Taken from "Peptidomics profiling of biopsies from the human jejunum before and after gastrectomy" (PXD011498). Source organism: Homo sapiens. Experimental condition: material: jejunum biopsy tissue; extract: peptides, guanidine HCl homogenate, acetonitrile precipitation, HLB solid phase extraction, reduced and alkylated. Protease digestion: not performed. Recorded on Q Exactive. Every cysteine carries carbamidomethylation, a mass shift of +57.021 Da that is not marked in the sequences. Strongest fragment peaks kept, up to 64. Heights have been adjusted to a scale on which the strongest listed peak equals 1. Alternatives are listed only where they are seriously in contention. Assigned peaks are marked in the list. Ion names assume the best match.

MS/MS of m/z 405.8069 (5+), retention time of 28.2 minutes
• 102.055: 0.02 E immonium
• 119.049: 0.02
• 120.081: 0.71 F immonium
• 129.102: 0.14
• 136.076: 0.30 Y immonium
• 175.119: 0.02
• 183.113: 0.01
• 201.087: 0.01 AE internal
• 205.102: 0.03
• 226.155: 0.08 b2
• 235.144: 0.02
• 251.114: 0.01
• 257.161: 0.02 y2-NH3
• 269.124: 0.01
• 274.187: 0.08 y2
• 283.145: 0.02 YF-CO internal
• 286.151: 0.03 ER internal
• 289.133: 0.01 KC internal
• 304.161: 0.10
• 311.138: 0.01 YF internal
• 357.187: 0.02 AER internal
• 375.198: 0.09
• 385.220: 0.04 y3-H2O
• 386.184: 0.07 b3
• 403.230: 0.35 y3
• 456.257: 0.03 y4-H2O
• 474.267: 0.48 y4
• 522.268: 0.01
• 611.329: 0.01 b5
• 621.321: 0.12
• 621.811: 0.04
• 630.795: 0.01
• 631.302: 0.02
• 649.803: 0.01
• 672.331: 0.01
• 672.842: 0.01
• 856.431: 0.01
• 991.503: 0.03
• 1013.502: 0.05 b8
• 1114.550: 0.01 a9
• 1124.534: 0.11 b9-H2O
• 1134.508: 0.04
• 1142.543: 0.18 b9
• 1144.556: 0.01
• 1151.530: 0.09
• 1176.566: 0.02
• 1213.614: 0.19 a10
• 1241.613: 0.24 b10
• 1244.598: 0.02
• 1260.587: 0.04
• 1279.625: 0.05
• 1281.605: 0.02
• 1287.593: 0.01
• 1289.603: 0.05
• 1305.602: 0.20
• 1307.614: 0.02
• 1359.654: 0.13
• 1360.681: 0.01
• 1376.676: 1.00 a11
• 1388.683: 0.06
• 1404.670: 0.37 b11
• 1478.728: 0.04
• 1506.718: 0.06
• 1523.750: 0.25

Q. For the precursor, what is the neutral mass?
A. 2023.998 Da = 5 × (m/z − 1.00728).

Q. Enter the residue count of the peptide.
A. The peptide has 16 residues.

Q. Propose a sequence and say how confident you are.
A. PKCPKCNKEVYFAERV (0.95)

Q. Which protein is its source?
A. Cysteine-rich protein 1 (CRIP1, P50238), residues 2 to 17.

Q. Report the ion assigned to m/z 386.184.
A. m/z 386.184 is identified as b3, representing the first 3 residues (PKC), charge 1+.

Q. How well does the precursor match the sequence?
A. The error is +0.5 ppm, given a calculated m/z of 405.8067.